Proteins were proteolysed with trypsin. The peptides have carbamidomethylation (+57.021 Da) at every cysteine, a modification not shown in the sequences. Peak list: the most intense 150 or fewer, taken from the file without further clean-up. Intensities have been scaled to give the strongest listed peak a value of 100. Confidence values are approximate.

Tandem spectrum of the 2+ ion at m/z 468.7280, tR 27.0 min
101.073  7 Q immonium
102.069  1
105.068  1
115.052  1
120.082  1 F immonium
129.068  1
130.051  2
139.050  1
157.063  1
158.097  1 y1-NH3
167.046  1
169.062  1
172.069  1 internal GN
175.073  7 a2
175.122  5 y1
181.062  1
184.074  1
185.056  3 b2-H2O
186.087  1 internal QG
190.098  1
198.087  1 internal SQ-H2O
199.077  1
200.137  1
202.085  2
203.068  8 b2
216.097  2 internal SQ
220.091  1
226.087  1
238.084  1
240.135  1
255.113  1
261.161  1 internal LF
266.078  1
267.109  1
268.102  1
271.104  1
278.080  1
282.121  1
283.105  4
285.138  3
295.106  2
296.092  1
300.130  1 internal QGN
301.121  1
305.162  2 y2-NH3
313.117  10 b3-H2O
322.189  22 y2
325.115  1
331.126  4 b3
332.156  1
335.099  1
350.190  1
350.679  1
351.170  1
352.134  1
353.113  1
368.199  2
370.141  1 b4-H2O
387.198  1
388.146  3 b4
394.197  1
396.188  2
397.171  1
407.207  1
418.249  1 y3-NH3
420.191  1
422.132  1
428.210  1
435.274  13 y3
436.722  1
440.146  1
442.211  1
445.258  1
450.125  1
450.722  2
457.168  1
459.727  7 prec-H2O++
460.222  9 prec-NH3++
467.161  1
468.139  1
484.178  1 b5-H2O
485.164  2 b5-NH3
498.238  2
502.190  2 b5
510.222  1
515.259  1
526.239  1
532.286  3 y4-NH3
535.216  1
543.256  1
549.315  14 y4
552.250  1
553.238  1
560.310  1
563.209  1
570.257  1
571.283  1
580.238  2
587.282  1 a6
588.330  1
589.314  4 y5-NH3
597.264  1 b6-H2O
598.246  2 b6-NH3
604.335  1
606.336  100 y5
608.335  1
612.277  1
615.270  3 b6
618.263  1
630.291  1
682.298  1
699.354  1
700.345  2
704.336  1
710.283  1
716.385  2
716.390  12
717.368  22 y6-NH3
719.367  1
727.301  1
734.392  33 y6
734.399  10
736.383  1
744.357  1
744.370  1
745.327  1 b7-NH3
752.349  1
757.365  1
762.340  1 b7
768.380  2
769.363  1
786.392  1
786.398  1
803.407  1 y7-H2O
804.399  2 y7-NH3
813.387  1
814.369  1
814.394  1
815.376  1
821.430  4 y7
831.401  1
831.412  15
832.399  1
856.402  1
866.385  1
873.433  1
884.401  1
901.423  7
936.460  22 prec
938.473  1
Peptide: DSQGNLFR [99%]
Elemental formula: C39H61N13O14
Mass error: -5.0 ppm
Explained intensity: 72%
Backbone bonds with an ion: 7 of 7
Precursor neutral mass: 935.441 Da
Stretches of unproven order: none